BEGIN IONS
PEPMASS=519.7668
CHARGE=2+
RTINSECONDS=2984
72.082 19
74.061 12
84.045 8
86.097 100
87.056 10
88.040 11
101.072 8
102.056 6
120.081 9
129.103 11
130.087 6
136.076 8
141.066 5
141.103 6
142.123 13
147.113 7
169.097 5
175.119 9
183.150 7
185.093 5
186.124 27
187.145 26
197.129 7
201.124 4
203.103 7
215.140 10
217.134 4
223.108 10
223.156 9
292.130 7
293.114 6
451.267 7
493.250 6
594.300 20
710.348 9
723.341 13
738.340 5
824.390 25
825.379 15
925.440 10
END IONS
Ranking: none found

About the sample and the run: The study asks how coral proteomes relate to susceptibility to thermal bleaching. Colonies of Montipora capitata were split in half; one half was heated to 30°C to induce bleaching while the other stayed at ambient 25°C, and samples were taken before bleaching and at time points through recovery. Conditions of this sample: organism: Montipora capitata; material: coral tissue and skeletal matrix. Digestion of the proteins employed trypsin. Fragmentation by HCD; spectra measured on Q Exactive.